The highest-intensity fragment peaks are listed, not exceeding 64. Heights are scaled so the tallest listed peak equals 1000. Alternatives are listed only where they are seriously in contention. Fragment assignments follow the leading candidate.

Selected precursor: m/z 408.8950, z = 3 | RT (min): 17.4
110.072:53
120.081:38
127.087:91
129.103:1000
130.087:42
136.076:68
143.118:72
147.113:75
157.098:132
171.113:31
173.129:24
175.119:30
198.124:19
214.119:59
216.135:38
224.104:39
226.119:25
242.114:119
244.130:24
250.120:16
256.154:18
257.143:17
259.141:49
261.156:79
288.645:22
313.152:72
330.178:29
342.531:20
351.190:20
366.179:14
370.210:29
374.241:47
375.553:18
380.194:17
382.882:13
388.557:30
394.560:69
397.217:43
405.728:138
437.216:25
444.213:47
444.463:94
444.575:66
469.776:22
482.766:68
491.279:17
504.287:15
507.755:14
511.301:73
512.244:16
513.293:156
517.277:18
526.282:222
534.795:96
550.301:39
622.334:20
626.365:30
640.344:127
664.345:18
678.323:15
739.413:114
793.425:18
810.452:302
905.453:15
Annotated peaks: y1-H2O = 129.103; y7 = 810.452; y9^2 = 513.293; y7^2 = 405.728; y5 = 640.344; y6 = 739.413; y2 = 261.156; y1 = 147.113; y4 = 511.301; b9^2 = 482.766; imm. H = 110.072; a3 = 259.141; y3 = 374.241; b4-H2O = 397.217; y1-NH3 = 130.087; y6^2 = 370.210; internal AVEH = 437.216; y2-NH3 = 244.130; y8^2 = 469.776; y5-H2O = 622.334; y9^3 = 342.531; y7-NH3 = 793.425; y10^3 = 375.553; y4^2 = 256.154; internal EHI = 380.194; y9-H2O^2 = 504.287; internal VEH = 366.179
Interpretation: (carb)-GVSKAVEHINK - 0.95
Modifications: carbamylation on the N-terminus; Explained intensity: 59%; Bonds covered: 10 of 10; Protein: Alpha-enolase (ENO1, P06733); Taxon: Homo sapiens; Order taken from the database: none

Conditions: Sampled organism(s): Homo sapiens. Conditions of this sample: clinical group: histologically normal; time: adult; material: adrenal gland; extract: SDS-PAGE gel protein fractionation; method: gel fractionation, LTQ Orbitrap Velos; fraction: 10. Proteolytic enzyme: trypsin. Fragmentation was carried out by HCD.